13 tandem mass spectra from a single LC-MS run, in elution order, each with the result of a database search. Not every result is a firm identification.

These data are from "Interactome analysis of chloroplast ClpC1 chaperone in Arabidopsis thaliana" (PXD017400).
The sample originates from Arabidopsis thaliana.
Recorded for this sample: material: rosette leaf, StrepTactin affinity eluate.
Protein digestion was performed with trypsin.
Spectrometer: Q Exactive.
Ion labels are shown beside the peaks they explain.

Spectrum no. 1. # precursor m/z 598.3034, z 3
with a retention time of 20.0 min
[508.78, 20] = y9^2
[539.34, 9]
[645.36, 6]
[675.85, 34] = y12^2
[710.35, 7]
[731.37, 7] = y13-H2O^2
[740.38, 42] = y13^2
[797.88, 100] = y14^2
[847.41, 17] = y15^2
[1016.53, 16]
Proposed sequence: VVDEGYNPSYGARPLR
Confidence: 0.90
Precursor mass error: -1.1 ppm

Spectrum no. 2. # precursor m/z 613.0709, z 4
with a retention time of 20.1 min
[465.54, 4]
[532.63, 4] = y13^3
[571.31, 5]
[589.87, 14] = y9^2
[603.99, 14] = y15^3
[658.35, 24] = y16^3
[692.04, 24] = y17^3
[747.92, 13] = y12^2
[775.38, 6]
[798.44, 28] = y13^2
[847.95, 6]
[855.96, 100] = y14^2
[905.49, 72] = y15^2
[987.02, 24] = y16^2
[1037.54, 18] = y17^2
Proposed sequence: FDITYVDTNSDKKRPIMIHR
Confidence: 0.90
Precursor mass error: -1.6 ppm

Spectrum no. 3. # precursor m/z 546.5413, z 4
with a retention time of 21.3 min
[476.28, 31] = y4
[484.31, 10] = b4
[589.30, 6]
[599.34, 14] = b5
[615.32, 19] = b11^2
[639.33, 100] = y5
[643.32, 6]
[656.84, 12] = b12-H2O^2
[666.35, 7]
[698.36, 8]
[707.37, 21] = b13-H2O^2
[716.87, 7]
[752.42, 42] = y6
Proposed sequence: KELIDTKNTADTTIYSIEK
Confidence: 0.90
Precursor mass error: -0.4 ppm

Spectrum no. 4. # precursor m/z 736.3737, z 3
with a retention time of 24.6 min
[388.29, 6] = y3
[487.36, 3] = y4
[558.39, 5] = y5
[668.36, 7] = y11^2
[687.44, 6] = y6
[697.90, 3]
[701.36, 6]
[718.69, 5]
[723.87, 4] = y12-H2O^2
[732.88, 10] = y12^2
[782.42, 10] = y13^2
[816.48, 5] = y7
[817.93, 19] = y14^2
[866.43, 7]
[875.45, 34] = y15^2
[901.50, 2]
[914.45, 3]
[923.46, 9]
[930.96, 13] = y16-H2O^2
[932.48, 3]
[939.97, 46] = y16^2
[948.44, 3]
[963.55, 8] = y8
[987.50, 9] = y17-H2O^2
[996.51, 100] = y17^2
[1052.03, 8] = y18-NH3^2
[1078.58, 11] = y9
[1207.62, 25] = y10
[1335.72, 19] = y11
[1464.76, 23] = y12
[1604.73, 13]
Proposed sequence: SQLEDAVEKEDFEEAVKLK
Confidence: 0.99
Precursor mass error: -0.6 ppm

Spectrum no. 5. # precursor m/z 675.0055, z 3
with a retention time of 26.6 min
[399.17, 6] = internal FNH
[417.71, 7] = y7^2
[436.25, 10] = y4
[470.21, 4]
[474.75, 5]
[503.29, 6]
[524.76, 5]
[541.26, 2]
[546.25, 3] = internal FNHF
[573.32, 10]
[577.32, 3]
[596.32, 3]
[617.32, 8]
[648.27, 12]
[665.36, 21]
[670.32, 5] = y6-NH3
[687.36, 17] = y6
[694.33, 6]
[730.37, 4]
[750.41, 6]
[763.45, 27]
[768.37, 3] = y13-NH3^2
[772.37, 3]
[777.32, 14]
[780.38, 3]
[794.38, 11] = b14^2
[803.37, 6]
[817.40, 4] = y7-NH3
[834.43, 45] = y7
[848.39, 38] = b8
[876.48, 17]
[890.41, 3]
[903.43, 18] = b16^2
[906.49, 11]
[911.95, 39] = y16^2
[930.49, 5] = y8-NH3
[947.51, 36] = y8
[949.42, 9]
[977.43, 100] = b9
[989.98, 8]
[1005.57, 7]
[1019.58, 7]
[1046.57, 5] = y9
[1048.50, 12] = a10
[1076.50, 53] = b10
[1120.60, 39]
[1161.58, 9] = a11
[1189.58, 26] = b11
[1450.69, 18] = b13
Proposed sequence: SLGGRDFDEVLFNHFAAK
Confidence: 0.99
Precursor mass error: -0.6 ppm

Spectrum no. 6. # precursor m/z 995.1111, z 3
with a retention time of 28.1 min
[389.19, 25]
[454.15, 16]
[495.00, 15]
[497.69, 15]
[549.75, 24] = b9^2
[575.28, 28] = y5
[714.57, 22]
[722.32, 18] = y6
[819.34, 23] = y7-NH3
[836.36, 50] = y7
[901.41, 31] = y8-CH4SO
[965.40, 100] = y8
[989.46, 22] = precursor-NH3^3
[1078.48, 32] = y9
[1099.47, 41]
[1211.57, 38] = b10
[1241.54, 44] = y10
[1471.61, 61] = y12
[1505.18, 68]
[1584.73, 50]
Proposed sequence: FFSSKNEEELTSLDDYIENM[+15.9949]GENQK
Confidence: 0.90
Precursor mass error: +1.3 ppm

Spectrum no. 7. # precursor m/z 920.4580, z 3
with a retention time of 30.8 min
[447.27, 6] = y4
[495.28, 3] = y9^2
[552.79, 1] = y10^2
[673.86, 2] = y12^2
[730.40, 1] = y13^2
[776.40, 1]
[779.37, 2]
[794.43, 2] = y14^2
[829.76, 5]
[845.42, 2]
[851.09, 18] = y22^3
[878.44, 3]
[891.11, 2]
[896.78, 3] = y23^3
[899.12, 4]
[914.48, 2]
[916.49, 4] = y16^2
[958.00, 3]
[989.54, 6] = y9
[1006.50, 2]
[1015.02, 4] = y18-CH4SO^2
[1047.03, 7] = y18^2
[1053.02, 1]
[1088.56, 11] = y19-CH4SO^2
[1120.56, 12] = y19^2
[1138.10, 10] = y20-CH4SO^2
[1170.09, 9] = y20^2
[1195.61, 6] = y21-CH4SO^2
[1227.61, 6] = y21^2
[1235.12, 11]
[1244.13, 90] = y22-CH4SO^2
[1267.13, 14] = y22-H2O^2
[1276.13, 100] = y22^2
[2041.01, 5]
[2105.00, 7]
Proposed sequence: AHPDVFNM[+15.9949]MLQILEDGRLTDSKGR
Confidence: 0.90
Lower-ranked matches: AHPDVFNMM[+15.9949]LQILEDGRLTDSKGR - 0.05
Precursor mass error: -0.3 ppm

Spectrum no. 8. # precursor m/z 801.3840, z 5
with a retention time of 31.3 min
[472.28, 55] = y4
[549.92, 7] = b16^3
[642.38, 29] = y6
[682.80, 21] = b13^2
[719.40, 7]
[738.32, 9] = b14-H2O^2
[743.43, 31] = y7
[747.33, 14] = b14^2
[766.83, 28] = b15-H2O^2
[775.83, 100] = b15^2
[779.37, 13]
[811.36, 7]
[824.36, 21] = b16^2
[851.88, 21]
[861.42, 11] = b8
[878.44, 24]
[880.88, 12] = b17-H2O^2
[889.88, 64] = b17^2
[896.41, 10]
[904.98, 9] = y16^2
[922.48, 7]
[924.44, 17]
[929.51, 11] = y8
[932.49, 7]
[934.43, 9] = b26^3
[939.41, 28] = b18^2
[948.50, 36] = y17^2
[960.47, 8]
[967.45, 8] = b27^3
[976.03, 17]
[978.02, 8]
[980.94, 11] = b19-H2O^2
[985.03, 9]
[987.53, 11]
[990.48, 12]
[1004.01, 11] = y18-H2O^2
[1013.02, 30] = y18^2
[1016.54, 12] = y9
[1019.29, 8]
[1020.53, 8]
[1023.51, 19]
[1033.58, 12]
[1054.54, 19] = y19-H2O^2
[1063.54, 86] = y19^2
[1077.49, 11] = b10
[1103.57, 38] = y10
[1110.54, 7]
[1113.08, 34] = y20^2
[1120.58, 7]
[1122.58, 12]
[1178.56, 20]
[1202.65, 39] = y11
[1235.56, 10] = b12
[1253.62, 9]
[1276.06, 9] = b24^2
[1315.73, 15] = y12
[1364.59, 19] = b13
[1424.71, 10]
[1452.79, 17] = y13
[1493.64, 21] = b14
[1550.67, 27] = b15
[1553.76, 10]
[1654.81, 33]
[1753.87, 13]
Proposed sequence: GKEMSKAESETGEEGPMVTESDIQHIVSSWTGIPVEK
Confidence: 0.99
Precursor mass error: -1.0 ppm
Protein's organism: Arabidopsis thaliana

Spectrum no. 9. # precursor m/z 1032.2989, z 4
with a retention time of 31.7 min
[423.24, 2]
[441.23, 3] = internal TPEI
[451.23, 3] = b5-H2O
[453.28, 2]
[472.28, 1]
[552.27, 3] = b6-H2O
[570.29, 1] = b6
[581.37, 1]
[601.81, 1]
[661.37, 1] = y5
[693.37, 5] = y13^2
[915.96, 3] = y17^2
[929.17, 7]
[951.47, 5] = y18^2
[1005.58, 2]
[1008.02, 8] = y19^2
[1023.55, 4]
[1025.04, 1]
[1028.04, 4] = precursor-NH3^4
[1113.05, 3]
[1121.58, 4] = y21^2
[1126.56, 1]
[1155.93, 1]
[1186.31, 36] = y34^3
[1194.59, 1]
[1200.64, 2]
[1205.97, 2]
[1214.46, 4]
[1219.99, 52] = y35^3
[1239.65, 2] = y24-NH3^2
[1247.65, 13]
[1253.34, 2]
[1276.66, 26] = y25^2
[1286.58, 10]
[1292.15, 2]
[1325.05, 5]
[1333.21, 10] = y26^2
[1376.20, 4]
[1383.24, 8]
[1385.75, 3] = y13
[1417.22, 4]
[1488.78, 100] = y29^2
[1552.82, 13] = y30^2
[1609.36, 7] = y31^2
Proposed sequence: GPNTVTPEILKPDVIGPGVNILAGWSDAIGPTGLDKDSRR
Confidence: 0.90
Precursor mass error: -4.7 ppm

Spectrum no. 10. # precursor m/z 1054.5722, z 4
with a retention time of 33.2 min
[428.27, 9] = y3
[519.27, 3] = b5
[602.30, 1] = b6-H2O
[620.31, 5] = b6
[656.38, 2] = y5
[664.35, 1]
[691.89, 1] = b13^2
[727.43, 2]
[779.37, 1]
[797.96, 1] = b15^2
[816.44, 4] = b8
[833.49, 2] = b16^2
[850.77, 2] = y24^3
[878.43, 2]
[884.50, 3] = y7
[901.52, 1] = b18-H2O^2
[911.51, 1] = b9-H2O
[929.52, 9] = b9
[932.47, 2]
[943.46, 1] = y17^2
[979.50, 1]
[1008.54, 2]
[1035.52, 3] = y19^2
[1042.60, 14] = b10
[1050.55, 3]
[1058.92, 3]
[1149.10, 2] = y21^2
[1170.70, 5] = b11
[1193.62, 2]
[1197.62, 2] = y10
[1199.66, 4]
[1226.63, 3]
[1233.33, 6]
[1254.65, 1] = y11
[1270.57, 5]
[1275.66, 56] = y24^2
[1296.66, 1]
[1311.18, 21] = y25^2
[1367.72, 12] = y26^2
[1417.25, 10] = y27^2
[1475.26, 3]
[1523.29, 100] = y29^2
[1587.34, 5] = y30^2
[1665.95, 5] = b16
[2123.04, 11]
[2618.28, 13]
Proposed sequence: GPNHLTPVILKPDVIAPGVNILAGWTGMVGPTDLDIDPRR
Confidence: 0.90
Precursor mass error: -1.8 ppm

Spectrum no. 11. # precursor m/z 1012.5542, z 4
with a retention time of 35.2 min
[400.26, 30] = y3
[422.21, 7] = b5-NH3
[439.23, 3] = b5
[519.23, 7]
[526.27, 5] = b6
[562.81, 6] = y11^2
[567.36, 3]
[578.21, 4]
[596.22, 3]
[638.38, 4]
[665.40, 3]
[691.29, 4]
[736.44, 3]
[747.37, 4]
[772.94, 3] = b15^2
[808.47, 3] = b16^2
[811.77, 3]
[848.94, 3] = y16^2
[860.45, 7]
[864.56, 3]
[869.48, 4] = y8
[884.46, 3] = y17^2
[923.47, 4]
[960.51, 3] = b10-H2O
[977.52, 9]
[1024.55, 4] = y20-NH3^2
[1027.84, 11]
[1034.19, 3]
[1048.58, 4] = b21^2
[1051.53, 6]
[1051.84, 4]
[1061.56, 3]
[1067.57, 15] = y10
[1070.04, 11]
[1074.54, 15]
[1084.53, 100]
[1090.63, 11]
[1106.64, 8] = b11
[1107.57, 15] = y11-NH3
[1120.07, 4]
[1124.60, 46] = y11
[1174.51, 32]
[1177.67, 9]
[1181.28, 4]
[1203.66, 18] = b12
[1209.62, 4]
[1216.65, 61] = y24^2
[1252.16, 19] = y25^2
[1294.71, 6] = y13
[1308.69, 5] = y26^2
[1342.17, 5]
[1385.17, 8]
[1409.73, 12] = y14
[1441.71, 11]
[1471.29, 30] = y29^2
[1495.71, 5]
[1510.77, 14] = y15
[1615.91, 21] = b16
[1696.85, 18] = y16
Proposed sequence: GPNGLSPEILKPDLIAPGVNILAAWTDAVGPTGLPSDPRK
Confidence: 0.90
Precursor mass error: +0.9 ppm
Protein's organism: Arabidopsis thaliana

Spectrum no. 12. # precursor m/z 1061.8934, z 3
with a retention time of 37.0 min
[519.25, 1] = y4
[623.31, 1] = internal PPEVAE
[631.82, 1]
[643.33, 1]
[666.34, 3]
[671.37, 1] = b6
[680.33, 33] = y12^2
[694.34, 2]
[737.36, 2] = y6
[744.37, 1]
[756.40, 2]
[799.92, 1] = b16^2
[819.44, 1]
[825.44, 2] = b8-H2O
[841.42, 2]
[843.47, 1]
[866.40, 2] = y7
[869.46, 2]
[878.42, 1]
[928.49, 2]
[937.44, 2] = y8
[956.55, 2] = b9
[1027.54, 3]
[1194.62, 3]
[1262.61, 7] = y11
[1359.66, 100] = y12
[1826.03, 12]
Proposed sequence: VSKEQVTALAAQGLSDLLPPEVAEAFWGEK
Confidence: 0.90
Precursor mass error: +2.6 ppm

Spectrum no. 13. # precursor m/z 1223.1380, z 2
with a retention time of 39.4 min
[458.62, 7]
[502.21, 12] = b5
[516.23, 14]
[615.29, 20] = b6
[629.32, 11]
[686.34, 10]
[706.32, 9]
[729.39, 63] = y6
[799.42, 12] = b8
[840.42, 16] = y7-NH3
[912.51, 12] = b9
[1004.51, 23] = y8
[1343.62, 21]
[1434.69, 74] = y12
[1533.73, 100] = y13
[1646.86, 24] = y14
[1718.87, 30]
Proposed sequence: VTDADIIALVSDEVFQPEAVWK
Confidence: 0.45
Lower-ranked matches: VTDADLIALVSDEVFQPEAVWK - 0.45